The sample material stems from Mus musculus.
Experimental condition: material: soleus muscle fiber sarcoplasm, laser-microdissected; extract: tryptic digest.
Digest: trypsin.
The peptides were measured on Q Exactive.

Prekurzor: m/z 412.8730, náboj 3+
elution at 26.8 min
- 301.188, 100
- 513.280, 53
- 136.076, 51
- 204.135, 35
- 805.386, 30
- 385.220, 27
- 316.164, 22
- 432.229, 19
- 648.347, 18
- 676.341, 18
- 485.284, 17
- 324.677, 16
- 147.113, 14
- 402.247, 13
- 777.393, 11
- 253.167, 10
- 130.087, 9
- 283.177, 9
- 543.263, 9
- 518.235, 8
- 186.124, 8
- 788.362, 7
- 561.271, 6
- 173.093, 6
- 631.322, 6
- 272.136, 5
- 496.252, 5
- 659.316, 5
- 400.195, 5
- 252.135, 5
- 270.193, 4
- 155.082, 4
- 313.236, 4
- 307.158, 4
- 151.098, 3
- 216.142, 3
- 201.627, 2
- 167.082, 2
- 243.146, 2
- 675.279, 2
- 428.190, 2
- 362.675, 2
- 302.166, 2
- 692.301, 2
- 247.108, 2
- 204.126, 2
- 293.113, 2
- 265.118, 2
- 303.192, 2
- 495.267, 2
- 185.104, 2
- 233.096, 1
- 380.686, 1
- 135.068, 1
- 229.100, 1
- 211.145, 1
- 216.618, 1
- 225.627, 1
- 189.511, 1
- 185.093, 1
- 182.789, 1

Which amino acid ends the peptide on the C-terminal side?
Lysine, written K.

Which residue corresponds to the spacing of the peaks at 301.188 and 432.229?
A gap of 131.041 fits methionine (M), residue mass 131.040.

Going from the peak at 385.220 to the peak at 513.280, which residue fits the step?
Gap of 128.060 observed, consistent with residue mass 128.059 for glutamine (Q).

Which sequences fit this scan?
IRDQYEMPGK
Estimated confidence: very high, 99%
Runners-up: none

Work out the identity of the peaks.
y3 301.19
b4 513.28
imm. Y 136.08
y2 204.14
b6 805.39
b3 385.22
y4 432.23
a5 648.35
b5 676.34
a4 485.28
y1 147.11
a6 777.39
b2-NH3 253.17
y1-NH3 130.09
y3-H2O 283.18
y5-H2O 543.26
y2-H2O 186.12
b6-NH3 788.36
y5 561.27
y5-H2O++ 272.14
b4-NH3 496.25
b5-NH3 659.32
int RDQ 400.20
b2 270.19
int PG 155.08
y3++ 151.10
y6++ 362.68
int YE 293.11
int YE-CO 265.12
b4-H2O 495.27
int MP 229.10
y4++ 216.62

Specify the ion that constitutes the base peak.
The identity of the m/z 301.188 peak is y3: the last 3 residues (PGK), charge 1+.

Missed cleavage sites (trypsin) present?
missed=1; after R2.

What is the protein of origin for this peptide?
Titin (Ttn, A2ASS6), residues 33794 to 33803.

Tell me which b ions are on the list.
b2, b3, b4, b5 and b6.